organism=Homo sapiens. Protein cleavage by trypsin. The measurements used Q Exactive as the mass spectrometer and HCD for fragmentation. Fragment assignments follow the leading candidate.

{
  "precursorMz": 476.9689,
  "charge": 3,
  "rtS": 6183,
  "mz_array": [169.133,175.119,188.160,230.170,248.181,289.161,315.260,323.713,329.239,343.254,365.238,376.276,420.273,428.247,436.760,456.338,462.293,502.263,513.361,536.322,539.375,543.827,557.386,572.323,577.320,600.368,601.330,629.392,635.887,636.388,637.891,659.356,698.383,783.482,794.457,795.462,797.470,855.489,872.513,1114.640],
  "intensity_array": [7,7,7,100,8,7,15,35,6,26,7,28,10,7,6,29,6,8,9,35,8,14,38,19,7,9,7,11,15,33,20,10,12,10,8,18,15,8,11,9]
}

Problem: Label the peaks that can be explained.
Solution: 376.276: y1 | 323.713: y3++ | 872.513: y5 | 436.760: y5++ | 543.827: y7++ | 343.254: b1 | 456.338: b2 | 557.386: b3 | 783.482: b5 | 629.392: y3-NH3 | 855.489: y5-NH3 | 428.247: y5-NH3++ | 539.375: b3-H2O | 315.260: a1 | 230.170: intact tag

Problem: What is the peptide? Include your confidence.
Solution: [TMT6plex]-ILTPENRK[TMT6plex]
Match probability: 99%

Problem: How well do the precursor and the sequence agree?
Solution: The calculated value is m/z 476.9695, and the resulting error is -1.2 ppm.

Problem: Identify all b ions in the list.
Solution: b1, b2, b3 and b5.